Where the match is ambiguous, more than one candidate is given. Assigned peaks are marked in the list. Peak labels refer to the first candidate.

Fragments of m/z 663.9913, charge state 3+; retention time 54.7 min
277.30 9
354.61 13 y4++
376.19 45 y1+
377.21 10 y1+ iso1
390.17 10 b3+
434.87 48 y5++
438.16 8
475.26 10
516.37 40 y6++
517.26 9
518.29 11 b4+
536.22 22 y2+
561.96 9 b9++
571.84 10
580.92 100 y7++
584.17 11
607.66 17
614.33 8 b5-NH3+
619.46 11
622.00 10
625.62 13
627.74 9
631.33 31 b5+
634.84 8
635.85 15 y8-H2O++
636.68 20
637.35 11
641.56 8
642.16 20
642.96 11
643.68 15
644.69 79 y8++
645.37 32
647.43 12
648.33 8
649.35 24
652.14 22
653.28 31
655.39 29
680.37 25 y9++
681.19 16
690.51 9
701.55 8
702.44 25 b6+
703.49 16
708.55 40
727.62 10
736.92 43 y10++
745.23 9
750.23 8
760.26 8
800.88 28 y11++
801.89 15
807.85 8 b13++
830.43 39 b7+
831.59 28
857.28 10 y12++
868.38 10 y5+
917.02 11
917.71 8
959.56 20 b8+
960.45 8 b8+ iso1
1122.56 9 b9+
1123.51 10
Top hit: YILQLAQEYC(+57.02)GDC(+57.02)K(+229.16)
Confidence in the match: 0.99
Elemental formula: C84[13C]4H137N20[15N]O27S2 | Calculated mass: 1988.9539 Da | Mass error: -0.9 ppm | Matched intensity: 54% | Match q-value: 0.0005 | Neutral mass: 1988.952 Da | Order not shown by the fragments: Y1-I2, G11-D12

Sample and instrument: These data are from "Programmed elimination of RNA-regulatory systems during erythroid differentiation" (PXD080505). Species listed for the study: Homo sapiens and Mus musculus. Experimental condition: material: sorted blood reticulocytes; method: TMT multiplexed, SPS-MS3 with FAIMS; fraction: BPRP fraction 04. Digestion enzyme: trypsin. Tandem mass spectra were obtained by CID. Expect fragment mass errors of up to 0.5 m/z.